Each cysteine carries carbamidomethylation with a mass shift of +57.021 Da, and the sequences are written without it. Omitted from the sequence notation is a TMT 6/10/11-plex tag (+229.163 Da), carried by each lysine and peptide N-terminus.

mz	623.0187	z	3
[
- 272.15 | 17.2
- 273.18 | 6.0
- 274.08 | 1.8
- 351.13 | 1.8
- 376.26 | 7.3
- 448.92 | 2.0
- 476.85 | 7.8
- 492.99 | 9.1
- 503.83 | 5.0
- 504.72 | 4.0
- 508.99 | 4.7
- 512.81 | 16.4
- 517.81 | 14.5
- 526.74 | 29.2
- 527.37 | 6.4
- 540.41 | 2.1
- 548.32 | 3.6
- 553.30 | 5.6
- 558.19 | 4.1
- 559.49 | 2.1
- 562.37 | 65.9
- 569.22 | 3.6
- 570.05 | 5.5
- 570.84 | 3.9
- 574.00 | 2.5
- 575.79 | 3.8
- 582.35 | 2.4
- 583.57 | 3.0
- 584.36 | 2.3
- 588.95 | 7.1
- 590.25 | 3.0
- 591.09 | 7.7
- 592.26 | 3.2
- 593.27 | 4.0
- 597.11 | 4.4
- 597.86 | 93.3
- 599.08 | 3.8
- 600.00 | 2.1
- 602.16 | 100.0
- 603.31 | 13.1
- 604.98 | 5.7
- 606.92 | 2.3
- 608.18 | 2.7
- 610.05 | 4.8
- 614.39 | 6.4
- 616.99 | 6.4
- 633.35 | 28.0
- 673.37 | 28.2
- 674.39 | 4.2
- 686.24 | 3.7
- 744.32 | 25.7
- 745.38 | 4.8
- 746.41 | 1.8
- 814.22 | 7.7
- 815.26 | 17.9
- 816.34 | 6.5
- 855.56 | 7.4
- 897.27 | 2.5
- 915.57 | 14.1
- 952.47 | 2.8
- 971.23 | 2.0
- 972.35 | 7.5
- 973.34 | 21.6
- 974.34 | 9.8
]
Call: GASLQQTHAAAPEK, 99%
Formula: C75[13C]8H137N21[15N]2O25; Calculated mass: 1866.0365 Da; Precursor error: -1.2 ppm; Share of listed intensity explained: 67%; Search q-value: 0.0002; Organism: Paratrimastix pyriformis
Identified fragments:
mz,ion
602.16,y(3)+
597.86,b(10)++
562.37,b(9)++
526.74,b(8)++
673.37,y(4)+
633.35,b(11)++
744.32,y(5)+
815.26,y(6)+
517.81,b(8)-H2O++
915.57,b(7)+
603.31,y(3)+ M+1
476.85,y(7)++
814.22,b(6)+
376.26,y(1)+
816.34,y(6)+ M+1
745.38,y(5)+ M+1
674.39,y(4)+ M+1
558.19,b(4)+
686.24,b(5)+
952.47,y(7)+

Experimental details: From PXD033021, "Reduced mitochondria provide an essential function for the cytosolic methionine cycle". The biological material was derived from Paratrimastix pyriformis. Conditions of this sample: material: cells; tmt channels: differential centrifugation subcellular fractions (LOPIT). Protease: trypsin. The spectra come from Orbitrap Fusion, and fragmentation was by CID. The fragment scans are low resolution (about ±0.5 m/z).